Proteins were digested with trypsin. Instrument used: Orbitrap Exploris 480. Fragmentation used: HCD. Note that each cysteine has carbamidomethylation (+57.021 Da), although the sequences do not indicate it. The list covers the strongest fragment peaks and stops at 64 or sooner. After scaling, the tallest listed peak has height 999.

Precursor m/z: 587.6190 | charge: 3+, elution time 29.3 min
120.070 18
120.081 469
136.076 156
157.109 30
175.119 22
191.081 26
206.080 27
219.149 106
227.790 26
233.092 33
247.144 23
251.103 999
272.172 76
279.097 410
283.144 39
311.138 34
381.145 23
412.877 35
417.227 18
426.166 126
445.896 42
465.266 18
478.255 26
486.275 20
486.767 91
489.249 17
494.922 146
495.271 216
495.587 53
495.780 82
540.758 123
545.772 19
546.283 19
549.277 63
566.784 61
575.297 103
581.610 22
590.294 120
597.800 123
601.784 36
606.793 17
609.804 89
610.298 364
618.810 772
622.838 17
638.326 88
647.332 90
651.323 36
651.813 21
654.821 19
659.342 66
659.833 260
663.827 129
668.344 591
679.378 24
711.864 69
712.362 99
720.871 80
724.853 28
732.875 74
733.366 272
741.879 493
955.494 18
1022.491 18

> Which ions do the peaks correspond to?
y1 at 175.119, y2 at 272.172, y6 at 679.378, y10++ at 575.297, y11++ at 618.810, y12++ at 668.344, y12+++ at 445.896, y13++ at 741.879, y13+++ at 494.922, y14+++ at 549.277, b2 at 279.097, b3 at 426.166, y1-H2O at 157.109, y9-NH3++ at 486.767, y10-NH3++ at 566.784, y11-H2O++ at 609.804, y11-NH3++ at 610.298, y12-H2O++ at 659.342, y12-NH3++ at 659.833, y13-H2O++ at 732.875, y13-NH3++ at 733.366, a2 at 251.103, p-H2O+++ at 581.610, int. FV-CO at 219.149, int. FV at 247.144, int. YF-CO at 283.144, int. YF at 311.138, F immonium at 120.081, Y immonium at 136.076

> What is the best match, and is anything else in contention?
DYFVSCPGRGHGRPR
ID confidence: 99%
Alternatives: n/a